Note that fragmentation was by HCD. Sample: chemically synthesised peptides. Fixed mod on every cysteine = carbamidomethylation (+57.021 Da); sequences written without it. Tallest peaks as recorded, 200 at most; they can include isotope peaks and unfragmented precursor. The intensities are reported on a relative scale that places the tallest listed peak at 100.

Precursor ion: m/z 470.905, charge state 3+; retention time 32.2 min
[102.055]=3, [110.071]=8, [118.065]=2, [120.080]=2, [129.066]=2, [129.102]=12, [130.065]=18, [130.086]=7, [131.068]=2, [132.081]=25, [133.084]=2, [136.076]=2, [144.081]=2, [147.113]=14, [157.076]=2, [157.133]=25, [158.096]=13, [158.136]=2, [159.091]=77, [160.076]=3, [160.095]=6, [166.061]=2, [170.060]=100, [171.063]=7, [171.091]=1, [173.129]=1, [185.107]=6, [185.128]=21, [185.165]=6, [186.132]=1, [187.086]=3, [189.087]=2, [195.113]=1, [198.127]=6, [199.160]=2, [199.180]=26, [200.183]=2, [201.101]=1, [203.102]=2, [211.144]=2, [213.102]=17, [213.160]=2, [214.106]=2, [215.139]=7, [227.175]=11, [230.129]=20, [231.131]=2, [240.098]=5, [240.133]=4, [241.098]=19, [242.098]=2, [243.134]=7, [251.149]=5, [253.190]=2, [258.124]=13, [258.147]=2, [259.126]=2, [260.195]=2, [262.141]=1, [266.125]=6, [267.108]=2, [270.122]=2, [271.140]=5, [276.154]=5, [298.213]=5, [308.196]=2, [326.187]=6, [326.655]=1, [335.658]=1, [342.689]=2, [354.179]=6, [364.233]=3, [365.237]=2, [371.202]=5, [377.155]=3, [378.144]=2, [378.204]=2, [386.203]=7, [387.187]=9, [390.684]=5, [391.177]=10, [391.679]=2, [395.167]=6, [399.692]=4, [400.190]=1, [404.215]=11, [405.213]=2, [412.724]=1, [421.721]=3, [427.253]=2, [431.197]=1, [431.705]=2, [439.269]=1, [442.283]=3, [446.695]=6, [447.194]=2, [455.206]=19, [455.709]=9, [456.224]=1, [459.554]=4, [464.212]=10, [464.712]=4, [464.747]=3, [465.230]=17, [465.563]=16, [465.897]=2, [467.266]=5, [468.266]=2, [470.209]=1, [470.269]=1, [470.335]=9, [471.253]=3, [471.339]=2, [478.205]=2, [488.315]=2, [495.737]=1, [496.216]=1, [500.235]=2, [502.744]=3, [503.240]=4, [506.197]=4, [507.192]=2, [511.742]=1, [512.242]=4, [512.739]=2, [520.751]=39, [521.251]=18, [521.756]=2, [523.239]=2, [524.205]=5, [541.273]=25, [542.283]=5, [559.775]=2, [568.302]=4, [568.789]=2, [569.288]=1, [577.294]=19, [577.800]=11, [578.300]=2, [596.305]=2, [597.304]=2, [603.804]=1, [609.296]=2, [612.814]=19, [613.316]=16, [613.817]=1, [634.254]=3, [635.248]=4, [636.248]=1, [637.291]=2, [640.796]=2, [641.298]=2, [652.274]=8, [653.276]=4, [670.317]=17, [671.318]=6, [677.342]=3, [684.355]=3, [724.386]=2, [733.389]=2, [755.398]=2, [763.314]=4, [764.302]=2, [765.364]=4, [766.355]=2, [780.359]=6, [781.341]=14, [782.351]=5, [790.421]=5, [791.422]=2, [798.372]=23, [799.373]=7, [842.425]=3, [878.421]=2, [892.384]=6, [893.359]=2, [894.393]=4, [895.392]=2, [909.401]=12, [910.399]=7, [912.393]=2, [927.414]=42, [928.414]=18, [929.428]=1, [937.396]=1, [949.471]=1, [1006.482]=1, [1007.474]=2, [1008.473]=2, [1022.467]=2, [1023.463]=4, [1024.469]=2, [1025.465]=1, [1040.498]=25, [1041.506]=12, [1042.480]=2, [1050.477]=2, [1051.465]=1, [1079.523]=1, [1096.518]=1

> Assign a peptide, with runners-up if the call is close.
WALLEQEHQEK 99%

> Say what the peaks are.
  102.055 immonium E
  110.071 immonium H
  129.102 y1-H2O
  130.086 y1-NH3
  147.113 y1
  157.133 int AL-CO
  158.136 int AL-CO iso1
  159.091 immonium W
  160.095 immonium W iso1
  185.128 int AL
  186.132 int AL iso1
  199.180 int LL-CO
  200.183 int LL-CO iso1
  215.139 int LE-CO
  227.175 int LL
  230.129 a2
  231.131 a2 iso1
  243.134 int LE
  258.124 b2
  258.147 y2-H2O
  259.126 b2 iso1
  266.125 int HQ
  267.108 int EH
  271.140 y4++
  276.154 y2
  298.213 int ALL
  326.655 y5-H2O++
  335.658 y5++
  371.202 b3
  377.155 int QEH-H2O
  386.203 y3-H2O
  387.187 y3-NH3
  390.684 y6-H2O++
  391.177 y6-NH3++
  391.679 y6-NH3++ iso1
  395.167 int QEH
  399.692 y6++
  400.190 y6++ iso1
  404.215 y3
  427.253 int ALLE
  455.206 y7-H2O++
  455.709 y7-H2O++ iso1
  464.212 y7++
  464.712 y7++ iso1
  465.230 precursor-NH3+++
  465.563 precursor-NH3+++ iso1
  465.897 precursor-NH3+++ iso2
  495.737 b8-NH3++
  500.235 int LEQE
  511.742 y8-H2O++
  512.242 y8-NH3++
  512.739 y8-NH3++ iso1
  520.751 y8++
  521.251 y8++ iso1
  521.756 y8++ iso2
  541.273 y4
  559.775 b9-NH3++
  568.789 y9-NH3++
  569.288 y9-NH3++ iso1
  577.294 y9++
  577.800 y9++ iso1
  578.300 y9++ iso2
  603.804 y10-H2O++
  612.814 y10++
  613.316 y10++ iso1
  613.817 y10++ iso2
  670.317 y5
  671.318 y5 iso1
  780.359 y6-H2O
  781.341 y6-NH3
  782.351 y6-NH3 iso1
  798.372 y6
  799.373 y6 iso1
  909.401 y7-H2O
  910.399 y7-H2O iso1
  927.414 y7
  928.414 y7 iso1
  1023.463 y8-NH3
  1024.469 y8-NH3 iso1
  1025.465 y8-NH3 iso2
  1040.498 y8
  1041.506 y8 iso1

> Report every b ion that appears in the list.
b2 and b3.

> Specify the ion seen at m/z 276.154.
The peak at m/z 276.154 is y2: the last 2 residues (EK), charge 1+.